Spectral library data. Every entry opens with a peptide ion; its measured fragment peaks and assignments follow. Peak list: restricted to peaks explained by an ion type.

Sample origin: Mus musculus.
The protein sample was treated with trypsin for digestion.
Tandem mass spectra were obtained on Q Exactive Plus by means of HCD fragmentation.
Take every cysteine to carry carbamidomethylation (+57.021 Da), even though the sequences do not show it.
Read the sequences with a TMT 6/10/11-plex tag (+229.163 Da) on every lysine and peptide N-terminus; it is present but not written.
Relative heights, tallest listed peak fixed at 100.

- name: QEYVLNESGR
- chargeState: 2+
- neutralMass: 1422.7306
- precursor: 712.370
Peak m/z     abundance    Ion
======================================
101.071      4            immonium Q
112.087      8            immonium R-NH3
136.075      16           immonium Y
158.092      19           y1-NH3
175.119      42           y1
215.113      7            y2-NH3
230.170      100          cleaved tag
232.140      4            y2
319.172      15           y3
330.233      7            a1
358.228      13           b1
487.270      16           b2
650.332      16           b3
675.338      5            y6
703.368      4            parent-H2O++
703.860      10           parent-NH3++
749.401      16           b4
862.483      7            b5
937.468      9            y8
976.520      4            b6
1066.506     5            y9
$$$$
Confidence: 99%